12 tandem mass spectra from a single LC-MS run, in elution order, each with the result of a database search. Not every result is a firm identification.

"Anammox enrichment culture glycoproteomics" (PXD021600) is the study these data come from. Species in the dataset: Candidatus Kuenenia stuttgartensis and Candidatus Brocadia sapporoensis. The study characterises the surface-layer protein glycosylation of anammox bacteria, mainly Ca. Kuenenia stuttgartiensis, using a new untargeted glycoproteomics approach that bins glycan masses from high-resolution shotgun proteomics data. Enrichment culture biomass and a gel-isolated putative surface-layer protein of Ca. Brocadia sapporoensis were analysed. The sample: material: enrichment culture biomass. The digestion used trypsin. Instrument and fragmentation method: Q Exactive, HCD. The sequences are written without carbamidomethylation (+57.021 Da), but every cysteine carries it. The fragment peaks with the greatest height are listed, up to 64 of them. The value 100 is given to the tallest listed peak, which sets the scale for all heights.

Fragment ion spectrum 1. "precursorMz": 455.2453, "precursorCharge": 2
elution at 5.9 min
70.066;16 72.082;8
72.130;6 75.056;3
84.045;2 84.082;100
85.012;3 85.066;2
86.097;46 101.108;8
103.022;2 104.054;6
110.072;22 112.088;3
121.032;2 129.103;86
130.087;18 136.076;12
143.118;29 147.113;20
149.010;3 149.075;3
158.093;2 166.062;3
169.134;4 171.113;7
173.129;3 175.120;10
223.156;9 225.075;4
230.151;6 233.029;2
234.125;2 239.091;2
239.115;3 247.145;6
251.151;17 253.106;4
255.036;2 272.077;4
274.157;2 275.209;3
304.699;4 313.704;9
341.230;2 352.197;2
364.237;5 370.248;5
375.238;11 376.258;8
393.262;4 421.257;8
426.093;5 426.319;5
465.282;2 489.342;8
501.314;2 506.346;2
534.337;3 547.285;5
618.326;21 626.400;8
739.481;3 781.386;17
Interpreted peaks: 175.12: y1 +R | 375.24: y3 +SL | 547.29: y5 +GD | 618.33: y6 +A | 781.39: y7 +Y | 158.09: y1-17 | 274.16: b2-18 | 101.11: a1 | 84.08: Imm-K-17 | 86.10: Imm-L/I | 112.09: Imm-R-17 | 136.08: Imm-Y
Proposed sequence: KYAGDSLR (good, 90%)
Another precursor seems to contribute: GIIHITKK, charge 2, m/z 455.30; its peaks: 147.11: y1 | 171.11: b2 | 275.21: y2 | 376.26: y3 | 421.26: b4 | 489.34: y4 | 626.40: y5 | 739.48: y6

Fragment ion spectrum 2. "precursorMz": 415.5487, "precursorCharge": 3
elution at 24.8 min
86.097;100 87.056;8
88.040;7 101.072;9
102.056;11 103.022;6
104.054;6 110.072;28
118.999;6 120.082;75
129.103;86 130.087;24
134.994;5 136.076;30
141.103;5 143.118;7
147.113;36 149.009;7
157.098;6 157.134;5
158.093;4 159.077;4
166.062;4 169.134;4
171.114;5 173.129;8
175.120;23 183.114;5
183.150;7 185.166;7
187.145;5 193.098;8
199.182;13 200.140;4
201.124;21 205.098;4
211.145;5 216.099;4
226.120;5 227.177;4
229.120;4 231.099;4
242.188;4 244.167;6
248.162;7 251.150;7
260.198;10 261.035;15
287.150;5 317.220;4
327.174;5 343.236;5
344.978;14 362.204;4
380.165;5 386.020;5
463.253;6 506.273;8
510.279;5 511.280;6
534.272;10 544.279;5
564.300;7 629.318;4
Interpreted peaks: 147.11: y1 +K | 248.16: y2 +T | 362.20: y3 +N | 463.25: y4 +T | 564.30: y5 +T | 534.27: b4 | 129.10: y1-18 | 130.09: y1-17 | 287.15: b2-17 | 506.27: a4 | 87.06: Imm-N | 102.06: Imm-E | 120.08: Imm-F
Proposed sequence: FRETFTTNTK (firm, 99%)

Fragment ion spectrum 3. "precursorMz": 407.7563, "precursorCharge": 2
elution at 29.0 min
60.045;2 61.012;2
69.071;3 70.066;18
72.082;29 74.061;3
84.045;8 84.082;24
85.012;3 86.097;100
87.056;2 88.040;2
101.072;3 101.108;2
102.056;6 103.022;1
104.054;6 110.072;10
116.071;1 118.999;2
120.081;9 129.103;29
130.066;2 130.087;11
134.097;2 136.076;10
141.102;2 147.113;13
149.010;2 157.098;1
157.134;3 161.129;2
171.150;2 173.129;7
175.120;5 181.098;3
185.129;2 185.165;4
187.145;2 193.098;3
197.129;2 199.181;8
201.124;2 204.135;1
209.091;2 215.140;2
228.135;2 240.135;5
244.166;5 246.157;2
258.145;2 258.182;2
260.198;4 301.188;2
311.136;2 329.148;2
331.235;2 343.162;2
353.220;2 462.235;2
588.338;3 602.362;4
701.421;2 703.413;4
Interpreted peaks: 147.11: y1 +K | 260.20: y2 +L | 331.24: y3 +A | 588.34: y5 +EQ | 701.42: y6 +L | 129.10: y1-18 | 130.09: y1-17 | 199.18: a2 | 311.14: internal EQA-18 | 329.15: internal EQA | 84.05: Imm-E-18 | 84.08: Imm-K-17 | 86.10: Imm-L/I | 101.07: Imm-Q | 101.11: Imm-K | 102.06: Imm-E
Proposed sequence: ILEQALK (fair, 75%); LVVNEIK (speculative, 10%)

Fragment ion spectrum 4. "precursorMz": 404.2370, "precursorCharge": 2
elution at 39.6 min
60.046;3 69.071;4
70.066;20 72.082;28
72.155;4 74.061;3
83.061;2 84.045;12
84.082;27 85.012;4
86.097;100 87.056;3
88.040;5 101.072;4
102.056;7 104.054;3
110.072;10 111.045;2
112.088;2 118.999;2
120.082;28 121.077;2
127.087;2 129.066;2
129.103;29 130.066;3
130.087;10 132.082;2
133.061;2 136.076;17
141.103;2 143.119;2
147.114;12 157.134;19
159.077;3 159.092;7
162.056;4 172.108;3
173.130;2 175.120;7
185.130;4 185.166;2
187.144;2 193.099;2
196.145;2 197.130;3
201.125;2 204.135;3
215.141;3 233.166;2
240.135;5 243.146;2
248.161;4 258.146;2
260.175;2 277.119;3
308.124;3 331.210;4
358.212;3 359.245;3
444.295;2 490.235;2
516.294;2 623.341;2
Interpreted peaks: no assignments
Proposed sequence: no confident match

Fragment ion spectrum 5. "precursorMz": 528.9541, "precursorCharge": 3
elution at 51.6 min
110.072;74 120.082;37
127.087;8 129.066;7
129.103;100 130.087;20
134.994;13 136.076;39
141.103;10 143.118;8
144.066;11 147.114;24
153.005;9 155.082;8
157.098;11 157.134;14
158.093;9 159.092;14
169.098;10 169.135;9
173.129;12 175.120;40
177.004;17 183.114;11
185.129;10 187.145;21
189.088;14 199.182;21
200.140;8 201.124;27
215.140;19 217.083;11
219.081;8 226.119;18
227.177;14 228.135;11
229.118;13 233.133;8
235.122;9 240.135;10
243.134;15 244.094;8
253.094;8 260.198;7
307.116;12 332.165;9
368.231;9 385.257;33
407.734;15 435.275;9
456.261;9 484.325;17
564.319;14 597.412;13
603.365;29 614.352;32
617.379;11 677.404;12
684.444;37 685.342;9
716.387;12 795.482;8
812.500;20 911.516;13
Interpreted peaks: 175.12: y1 +R | 435.28: y3 +IF | 564.32: y4 +E | 677.40: y5 +L | 407.73: y6^2 +H | 911.52: y7 +P | 456.26: y7^2 | 217.08: b2 +DT | 158.09: y1-17 | 189.09: a2 | 110.07: Imm-H | 120.08: Imm-F
Proposed sequence: DTIEKSPHLEIFR (firm, 99%)

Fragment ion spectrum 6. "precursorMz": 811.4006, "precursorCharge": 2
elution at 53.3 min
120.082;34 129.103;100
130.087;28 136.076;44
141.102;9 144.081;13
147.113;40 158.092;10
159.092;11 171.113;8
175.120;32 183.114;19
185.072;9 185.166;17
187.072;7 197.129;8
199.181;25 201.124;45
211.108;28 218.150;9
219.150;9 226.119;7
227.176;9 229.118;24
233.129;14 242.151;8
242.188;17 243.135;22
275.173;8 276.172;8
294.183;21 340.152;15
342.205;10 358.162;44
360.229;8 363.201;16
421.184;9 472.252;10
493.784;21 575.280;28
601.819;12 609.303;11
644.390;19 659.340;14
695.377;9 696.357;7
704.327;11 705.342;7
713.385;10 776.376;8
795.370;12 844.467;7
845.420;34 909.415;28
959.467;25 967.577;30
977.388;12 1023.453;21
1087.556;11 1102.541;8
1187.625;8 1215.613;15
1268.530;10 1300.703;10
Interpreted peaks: 147.11: y1 +K | 218.15: y2 +A | 275.17: y3 +G | 909.42: y8 | 1023.45: y9 +N | 229.12: b2 +EV | 358.16: b3 +E | 713.39: b6 +LKN | 129.10: y1-18 | 130.09: y1-17 | 472.25: y5-64 | 845.42: y8-64 | 1087.56: y10-64 | 211.11: b2-18 | 340.15: b3-18 | 695.38: b6-18 | 696.36: b6-17 | 201.12: a2 | 342.21: internal VEL | 120.08: Imm-F
Proposed sequence: EVELKNPFENM[Oxidation]GAK (firm, 98%)

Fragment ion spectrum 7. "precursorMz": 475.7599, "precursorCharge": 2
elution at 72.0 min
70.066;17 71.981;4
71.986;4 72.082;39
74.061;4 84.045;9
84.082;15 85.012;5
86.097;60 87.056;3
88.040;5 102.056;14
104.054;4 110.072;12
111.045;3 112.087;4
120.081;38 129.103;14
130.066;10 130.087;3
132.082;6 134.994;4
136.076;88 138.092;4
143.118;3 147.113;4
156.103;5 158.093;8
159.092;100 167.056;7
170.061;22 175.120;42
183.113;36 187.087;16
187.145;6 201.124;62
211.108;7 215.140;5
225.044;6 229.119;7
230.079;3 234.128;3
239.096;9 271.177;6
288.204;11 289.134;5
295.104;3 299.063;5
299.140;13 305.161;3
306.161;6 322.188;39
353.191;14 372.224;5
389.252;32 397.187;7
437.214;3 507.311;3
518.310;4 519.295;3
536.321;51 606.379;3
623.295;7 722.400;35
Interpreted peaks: 175.12: y1 +R | 288.20: y2 +I | 389.25: y3 +T | 536.32: y4 +F | 722.40: y5 +W | 229.12: b2 +EV | 158.09: y1-17 | 271.18: y2-17 | 372.22: y3-17 | 518.31: y4-18 | 519.30: y4-17 | 353.19: y5-17^2 | 211.11: b2-18 | 397.19: b3-18 | 102.06: a1 | 201.12: a2 | 187.15: internal TI-28 | 215.14: internal TI | 72.08: Imm-V | 74.06: Imm-T | 84.05: Imm-E-18 | 86.10: Imm-L/I | 112.09: Imm-R-17 | 120.08: Imm-F | 159.09: Imm-W
Proposed sequence: EVWFTIR (good, 95%)

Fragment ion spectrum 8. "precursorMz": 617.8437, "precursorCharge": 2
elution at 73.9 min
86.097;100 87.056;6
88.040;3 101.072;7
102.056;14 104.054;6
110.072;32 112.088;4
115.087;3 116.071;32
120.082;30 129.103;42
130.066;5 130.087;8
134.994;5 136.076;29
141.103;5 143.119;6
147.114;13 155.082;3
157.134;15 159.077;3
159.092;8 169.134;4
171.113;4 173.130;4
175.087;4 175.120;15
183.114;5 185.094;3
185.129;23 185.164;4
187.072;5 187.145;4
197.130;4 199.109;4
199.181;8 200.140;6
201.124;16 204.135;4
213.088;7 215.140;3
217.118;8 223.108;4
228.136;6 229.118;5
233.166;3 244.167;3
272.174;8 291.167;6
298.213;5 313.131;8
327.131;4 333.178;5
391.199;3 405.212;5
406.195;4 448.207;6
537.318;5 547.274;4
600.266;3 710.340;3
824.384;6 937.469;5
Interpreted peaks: 147.11: y1 +K | 333.18: y3 +GE | 448.21: y4 +D | 547.27: y5 +V | 710.34: y6 +Y | 824.38: y7 +N | 937.47: y8 +L | 185.13: b2 +IA | 298.21: b3 +L | 129.10: y1-18 | 130.09: y1-17 | 157.13: a2 | 391.20: internal LNY | 86.10: Imm-L/I | 87.06: Imm-N | 88.04: Imm-D | 102.06: Imm-E | 136.08: Imm-Y
Proposed sequence: IALLNYVDGEK (good, 90%)

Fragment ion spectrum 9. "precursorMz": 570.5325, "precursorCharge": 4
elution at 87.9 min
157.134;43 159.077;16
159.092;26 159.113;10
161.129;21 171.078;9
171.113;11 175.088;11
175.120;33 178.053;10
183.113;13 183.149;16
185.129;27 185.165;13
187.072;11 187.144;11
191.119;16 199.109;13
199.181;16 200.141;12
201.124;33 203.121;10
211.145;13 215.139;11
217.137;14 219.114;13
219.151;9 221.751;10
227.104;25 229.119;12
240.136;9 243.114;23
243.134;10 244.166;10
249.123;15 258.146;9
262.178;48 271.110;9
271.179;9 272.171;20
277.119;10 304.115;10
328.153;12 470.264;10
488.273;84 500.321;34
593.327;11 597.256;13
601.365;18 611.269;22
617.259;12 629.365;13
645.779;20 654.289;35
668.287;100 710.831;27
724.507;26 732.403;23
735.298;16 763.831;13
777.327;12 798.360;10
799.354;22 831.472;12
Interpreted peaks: no assignments
Proposed sequence: no peptide assigned

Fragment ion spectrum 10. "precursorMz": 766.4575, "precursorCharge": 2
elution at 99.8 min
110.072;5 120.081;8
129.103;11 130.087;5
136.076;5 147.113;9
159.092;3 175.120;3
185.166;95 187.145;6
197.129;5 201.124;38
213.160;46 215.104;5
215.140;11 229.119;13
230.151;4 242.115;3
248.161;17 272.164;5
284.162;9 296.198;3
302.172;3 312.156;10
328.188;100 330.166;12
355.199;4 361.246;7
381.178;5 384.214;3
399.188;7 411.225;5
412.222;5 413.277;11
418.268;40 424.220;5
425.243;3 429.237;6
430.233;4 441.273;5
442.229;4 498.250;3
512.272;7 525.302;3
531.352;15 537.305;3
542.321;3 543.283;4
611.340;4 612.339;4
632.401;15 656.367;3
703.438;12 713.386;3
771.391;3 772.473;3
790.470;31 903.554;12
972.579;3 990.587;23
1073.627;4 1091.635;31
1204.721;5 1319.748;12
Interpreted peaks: 147.11: y1 +K | 248.16: y2 +T | 361.25: y3 +L | 418.27: y4 +G | 531.35: y5 +I | 632.40: y6 +T | 703.44: y7 +A | 790.47: y8 +S | 903.55: y9 +L | 990.59: y10 +S | 1091.64: y11 +T | 1204.72: y12 +I | 1319.75: y13 +D | 213.16: b2 +LV | 328.19: b3 +D | 441.27: b4 +I | 542.32: b5 +T | 129.10: y1-18 | 130.09: y1-17 | 230.15: y2-18 | 972.58: y10-18 | 1073.63: y11-18 | 611.34: b6-18 | 185.17: a2 | 413.28: a4 | 187.15: internal IT-28 | 197.13: internal IT-18 | 201.12: internal SL | 215.10: internal VD | 215.14: internal IT | 229.12: internal DI | 284.16: internal ITS-18 | 302.17: internal ITS | 312.16: internal DIT-18 | 330.17: internal DIT | 429.24: internal VDIT
Proposed sequence: LVDITSLSATIGLTK (firm, 99%)

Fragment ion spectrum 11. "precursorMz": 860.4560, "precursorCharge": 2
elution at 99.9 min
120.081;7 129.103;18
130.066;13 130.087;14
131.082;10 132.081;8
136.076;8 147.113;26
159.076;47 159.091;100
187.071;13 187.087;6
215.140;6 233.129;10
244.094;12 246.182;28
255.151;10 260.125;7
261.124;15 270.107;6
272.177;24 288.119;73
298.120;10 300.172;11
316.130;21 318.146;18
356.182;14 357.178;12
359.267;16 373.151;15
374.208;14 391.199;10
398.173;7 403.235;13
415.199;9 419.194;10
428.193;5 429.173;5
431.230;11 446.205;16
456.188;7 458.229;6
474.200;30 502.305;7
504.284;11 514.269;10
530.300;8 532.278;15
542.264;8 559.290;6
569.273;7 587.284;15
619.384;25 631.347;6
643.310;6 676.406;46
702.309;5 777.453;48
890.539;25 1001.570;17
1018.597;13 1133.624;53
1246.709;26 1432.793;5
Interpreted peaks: 147.11: y1 +K | 246.18: y2 +V | 359.27: y3 +I | 619.38: y5 +PY | 676.41: y6 +G | 777.45: y7 +T | 890.54: y8 +L | 1018.60: y9 +Q | 1133.62: y10 +D | 1246.71: y11 +L | 1432.79: y12 +W | 159.08: b2 +TG | 288.12: b3 +E | 474.20: b4 +W | 587.28: b5 +L | 702.31: b6 +D | 129.10: y1-18 | 130.09: y1-17 | 1001.57: y9-17 | 270.11: b3-18 | 456.19: b4-18 | 569.27: b5-18 | 131.08: a2 | 260.13: a3 | 446.21: a4 | 559.29: a5 | 187.07: internal GE | 215.14: internal LT | 233.13: internal PY-28 | 244.09: internal DQ | 261.12: internal PY | 272.18: internal WL-28 | 298.12: internal EW-18 | 300.17: internal WL | 316.13: internal EW | 318.15: internal GPY | 357.18: internal LDQ | 373.15: internal GEW | 374.21: internal PYI | 415.20: internal WLD | 419.19: internal TGPY | 431.23: internal GPYI | 458.23: internal DQLT | 136.08: Imm-Y | 159.09: Imm-W
Proposed sequence: TGEWLDQLTGPYIVK (firm, 99%)

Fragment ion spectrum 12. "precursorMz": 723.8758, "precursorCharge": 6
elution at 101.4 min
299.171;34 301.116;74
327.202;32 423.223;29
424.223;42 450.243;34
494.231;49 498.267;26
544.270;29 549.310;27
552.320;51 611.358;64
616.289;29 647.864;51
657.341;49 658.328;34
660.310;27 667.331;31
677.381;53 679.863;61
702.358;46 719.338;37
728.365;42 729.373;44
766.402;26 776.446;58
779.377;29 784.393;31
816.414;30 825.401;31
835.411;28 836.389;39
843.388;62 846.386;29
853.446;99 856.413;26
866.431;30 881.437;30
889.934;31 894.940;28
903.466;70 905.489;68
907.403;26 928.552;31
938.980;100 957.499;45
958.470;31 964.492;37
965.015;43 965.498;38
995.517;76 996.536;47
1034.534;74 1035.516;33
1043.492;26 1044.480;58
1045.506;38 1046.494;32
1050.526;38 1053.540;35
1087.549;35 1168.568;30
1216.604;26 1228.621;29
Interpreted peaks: no assignments
Proposed sequence: unknown